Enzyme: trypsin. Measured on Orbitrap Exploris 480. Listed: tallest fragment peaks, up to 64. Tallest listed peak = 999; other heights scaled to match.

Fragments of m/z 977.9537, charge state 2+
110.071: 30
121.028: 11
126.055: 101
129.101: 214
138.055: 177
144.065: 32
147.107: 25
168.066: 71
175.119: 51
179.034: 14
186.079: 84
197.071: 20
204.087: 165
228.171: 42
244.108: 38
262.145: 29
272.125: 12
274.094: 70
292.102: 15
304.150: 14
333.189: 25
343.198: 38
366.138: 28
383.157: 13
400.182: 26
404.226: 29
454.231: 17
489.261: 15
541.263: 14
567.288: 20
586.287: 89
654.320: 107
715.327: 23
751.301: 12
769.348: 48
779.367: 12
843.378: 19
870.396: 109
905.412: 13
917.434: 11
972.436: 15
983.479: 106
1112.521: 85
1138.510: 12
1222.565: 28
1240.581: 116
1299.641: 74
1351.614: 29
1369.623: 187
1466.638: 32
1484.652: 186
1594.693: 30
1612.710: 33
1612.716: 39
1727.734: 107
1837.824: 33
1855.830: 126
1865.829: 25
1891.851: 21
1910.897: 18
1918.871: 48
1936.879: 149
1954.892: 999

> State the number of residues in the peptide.
Length: 17 residues.

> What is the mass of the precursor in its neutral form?
1953.893 Da, i.e. (m/z − 1.00728) × 2.

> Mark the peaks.
175.119 y1, 333.189 y3, 404.226 y4, 567.288 y5, 654.320 y6, 769.348 y7, 870.396 y8, 983.479 y9, 1112.521 y10, 1240.581 y11, 1369.623 y12, 1484.652 y13, 1612.710 y14, 1727.734 y15, 1855.830 y16, 228.171 b2, 343.198 b3, 586.287 b5, 715.327 b6, 843.378 b7, 972.436 b8, 1222.565 y11-H2O, 1351.614 y12-H2O, 1466.638 y13-H2O, 1594.693 y14-H2O, 1837.824 y16-H2O, 454.231 b4-NH3, 1954.892 precursor

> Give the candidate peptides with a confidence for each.
VKDQN(deam)EQELTDSYAASR (0.98)

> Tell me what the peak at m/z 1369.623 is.
m/z: 1369.623 | Ion: y12 | Description: the last 12 residues (EQELTDSYAASR), charge 1+

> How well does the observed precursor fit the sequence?
The error is +0.6 ppm relative to the theoretical m/z of 977.9531.

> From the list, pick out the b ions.
b2, b3, b5, b6, b7 and b8.

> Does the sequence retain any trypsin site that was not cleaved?
1, C-terminal to K2.